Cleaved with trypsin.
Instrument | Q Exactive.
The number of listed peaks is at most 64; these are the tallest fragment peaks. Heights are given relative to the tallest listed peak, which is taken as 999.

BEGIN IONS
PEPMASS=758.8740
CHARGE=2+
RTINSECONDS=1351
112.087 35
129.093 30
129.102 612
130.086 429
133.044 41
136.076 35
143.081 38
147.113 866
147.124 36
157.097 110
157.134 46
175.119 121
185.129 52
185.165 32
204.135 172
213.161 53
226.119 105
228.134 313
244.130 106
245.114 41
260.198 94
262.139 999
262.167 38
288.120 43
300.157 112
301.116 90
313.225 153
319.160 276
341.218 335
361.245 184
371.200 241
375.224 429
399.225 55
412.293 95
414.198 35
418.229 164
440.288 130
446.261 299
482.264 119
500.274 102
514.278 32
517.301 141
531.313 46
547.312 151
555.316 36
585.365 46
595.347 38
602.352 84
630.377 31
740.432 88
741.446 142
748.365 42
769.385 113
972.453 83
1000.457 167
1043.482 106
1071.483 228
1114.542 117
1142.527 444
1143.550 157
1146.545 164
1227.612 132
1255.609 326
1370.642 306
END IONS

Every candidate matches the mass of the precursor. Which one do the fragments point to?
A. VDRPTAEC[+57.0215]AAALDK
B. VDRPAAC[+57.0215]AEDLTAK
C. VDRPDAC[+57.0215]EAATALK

Option A: VDRPTAEC[+57.0215]AAALDK. Series b and y, matched ions: 14 for A, 5 for B and 5 for C.

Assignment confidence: 99%
Ion assignments:
262.14,y2
147.11,y1
129.10,y1-H2O
1142.53,b11
375.22,y3
130.09,y1-NH3
1255.61,b12
1370.64,b13
446.26,y4
371.20,b3
1071.48,b10
1000.46,b9
1146.55,y11
517.30,y5
1227.61,a12
769.39,b7
300.16,int. ALD
244.13,y2-H2O
500.27,y5-NH3
972.45,a9
185.13,int. AL
157.13,int. AL-CO
748.37,y7
245.11,y2-NH3
133.04,imm. C(cam)
143.08,int. AA
112.09,imm. R-NH3